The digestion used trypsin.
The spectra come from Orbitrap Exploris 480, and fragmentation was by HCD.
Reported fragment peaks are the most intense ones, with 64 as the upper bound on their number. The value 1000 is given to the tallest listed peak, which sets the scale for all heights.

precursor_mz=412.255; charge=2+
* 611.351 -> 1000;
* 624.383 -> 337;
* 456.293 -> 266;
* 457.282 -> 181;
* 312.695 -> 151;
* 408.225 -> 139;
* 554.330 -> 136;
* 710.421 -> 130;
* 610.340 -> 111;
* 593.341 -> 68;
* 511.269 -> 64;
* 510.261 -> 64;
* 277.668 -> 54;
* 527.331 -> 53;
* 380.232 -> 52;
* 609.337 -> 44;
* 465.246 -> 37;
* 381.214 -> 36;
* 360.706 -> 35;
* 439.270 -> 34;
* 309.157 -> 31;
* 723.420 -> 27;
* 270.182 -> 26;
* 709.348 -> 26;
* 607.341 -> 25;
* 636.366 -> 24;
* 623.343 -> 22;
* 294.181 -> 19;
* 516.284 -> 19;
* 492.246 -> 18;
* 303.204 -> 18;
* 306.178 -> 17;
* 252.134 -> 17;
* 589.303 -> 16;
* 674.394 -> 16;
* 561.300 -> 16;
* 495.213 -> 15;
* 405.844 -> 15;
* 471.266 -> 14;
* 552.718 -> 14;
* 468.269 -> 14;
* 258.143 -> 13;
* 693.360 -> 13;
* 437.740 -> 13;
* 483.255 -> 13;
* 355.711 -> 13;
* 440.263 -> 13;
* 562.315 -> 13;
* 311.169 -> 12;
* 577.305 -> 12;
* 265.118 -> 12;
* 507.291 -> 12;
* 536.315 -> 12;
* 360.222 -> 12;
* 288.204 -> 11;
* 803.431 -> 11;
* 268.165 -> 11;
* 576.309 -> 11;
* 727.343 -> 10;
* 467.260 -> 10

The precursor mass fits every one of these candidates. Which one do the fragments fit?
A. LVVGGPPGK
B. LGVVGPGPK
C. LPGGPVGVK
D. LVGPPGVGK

D, i.e. LVGPPGVGK. Matched b and y ions per candidate: 4 for A, 5 for B, 4 for C and 10 for D.

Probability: 99%
Peaks accounted for:
611.35  y7
457.28  y5
408.23  int(PPGVG)
554.33  y6
710.42  y8
277.67  y6++
309.16  int(GPPG)
270.18  b3
303.20  y3
306.18  y7++
252.13  int(GPP)
355.71  y8++
311.17  int(PGVG)
360.22  y4